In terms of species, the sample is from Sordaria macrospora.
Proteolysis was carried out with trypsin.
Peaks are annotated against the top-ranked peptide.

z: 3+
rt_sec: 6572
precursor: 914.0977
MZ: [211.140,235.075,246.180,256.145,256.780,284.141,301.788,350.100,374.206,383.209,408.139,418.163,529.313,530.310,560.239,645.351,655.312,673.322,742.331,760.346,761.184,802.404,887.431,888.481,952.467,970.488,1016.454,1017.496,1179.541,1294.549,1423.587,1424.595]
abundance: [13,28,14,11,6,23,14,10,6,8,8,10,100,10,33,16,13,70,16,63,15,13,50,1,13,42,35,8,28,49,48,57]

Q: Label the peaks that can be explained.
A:
235.075 b2+
246.180 y2+
256.145 int PW-CO
284.141 int PW
350.100 b3+
374.206 int PLY
383.209 int PWV
408.139 int EDY
529.313 y4+
560.239 b5+
655.312 b6-H2O+
673.322 b6+
742.331 b7-H2O+
760.346 b7+
887.431 y7+
952.467 b9-H2O+
970.488 b9+
1016.454 y8+
1179.541 y9+
1294.549 y10+
1423.587 y11+
1424.595 y11+ isotope

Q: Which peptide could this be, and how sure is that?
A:
#1 M[Oxidation]SDPLLSPLYALEDYEDENPWVK (prob. 0.99)

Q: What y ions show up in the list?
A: y2, y4, y7, y8, y9, y10 and y11.